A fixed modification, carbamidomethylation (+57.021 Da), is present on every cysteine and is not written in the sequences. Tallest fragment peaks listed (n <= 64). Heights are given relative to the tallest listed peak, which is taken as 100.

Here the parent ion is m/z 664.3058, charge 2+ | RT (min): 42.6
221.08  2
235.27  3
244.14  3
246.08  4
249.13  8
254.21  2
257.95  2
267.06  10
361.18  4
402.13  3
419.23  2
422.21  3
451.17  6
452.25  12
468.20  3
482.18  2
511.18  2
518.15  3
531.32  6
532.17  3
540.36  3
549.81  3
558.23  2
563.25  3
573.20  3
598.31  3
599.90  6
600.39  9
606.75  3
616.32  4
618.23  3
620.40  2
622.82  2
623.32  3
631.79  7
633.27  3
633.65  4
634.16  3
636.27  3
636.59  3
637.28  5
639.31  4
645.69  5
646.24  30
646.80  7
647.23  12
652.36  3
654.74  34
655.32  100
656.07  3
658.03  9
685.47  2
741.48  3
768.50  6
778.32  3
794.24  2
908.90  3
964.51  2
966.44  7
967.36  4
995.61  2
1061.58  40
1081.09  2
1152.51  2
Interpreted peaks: 402.13 = y4; 618.23 = y6 +SE; 778.32 = y7 +C; 964.51 = y8 +W; 1061.58 = y9 +P; 267.06 = b2 +EH; 249.13 = b2-H2O; 655.32 = precursor-H2O 2+
Peptide candidates:
* EHPWCSEAIAK - secure, 99%
Elemental formula: C58H86N16O18S | Calculated mass: 1326.6027 Da | Precursor error: -4.2 ppm | Bonds covered: 5 of 10 | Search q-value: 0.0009 | Protein match: Protein kinase domain-containing protein (AB1Y20_006453, A0AB34IYU2) | Protein positions: 335-345 | Precursor neutral mass: 1326.597 Da | Order not fixed by the main ion series: E1-H2, S6-E7, A8-K11

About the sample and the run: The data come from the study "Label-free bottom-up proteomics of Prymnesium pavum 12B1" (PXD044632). Source organism: Prymnesium parvum. The protein sample was treated with trypsin for digestion. MS/MS on Orbitrap Fusion, fragmentation by CID. MS2 resolution: low (0.5 m/z tolerance).